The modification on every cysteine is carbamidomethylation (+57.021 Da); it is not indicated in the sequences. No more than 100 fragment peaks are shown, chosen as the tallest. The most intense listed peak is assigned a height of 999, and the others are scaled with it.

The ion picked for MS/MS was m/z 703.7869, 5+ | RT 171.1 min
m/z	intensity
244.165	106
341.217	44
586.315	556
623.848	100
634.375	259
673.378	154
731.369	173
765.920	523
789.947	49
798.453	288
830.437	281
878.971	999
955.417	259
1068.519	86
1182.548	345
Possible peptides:
* AMCVLRPLKVVITNYPEGQVEQLELPRHPK (90%)
PTMs: only the fixed ones | Mass error: +0.8 ppm | Bond coverage: 9 of 29 | Protein's organism: Pseudomonas putida | Precursor neutral mass: 3513.898 Da | Order taken from the database: A1-R6, P7-N14, G18-Q19, E21-L25, P26-H28, P29-K30
Assigned peaks:
y2: 244.165
y15+++: 586.315
y10++: 623.848
y5: 634.375
y11++: 673.378
b6: 731.369
y13++: 765.920
b14-NH3++: 789.947
b14++: 798.453
y14++: 830.437
y15++: 878.971

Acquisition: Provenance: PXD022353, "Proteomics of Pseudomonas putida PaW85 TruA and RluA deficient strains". Organism(s): Pseudomonas putida KT2440. Conditions of this sample: strain: PaW85 (KT2440 isogenic); material: whole cells; genotype: wild type; medium: M9 glucose + casamino acids; time: mid-log phase. Proteins were subjected to digestion with trypsin. Measured on LTQ Orbitrap XL.